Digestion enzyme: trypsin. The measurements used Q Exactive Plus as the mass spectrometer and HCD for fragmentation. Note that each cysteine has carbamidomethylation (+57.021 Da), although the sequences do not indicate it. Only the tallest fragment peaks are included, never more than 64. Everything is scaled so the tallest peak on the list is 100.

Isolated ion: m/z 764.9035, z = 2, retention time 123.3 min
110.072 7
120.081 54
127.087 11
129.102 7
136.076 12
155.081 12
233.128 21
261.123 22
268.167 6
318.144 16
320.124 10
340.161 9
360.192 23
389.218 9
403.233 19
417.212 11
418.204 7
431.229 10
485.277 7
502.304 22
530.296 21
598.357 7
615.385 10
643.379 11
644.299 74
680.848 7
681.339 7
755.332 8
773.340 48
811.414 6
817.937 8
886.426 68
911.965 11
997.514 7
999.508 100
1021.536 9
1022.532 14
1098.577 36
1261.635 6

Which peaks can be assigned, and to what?
y4 at 418.204; y6 +PE at 644.299; y7 +E at 773.340; y8 +L at 886.426; y9 +L at 999.508; y10 +V at 1098.577; y11 +Y at 1261.635; b3 +LGP at 268.167; b4 +Y at 431.229; b5 +V at 530.296; b6 +L at 643.379; y7-H2O at 755.332; a4 at 403.233; a5 at 502.304; a6 at 615.385; internal GP-CO at 127.087; internal GP at 155.081; internal PY-CO at 233.128; internal PY at 261.123; internal GPY at 318.144; internal PYV at 360.192; internal GPYV at 417.212; immonium Y at 136.076

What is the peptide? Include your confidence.
  LGPYVLLEPEEGGR - very strong

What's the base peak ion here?
m/z 999.508 corresponds to y9, i.e. the last 9 residues (LLEPEEGGR), charge 1+.

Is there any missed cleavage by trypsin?
It has none.

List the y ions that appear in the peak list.
y4, y6, y7, y8, y9, y10 and y11.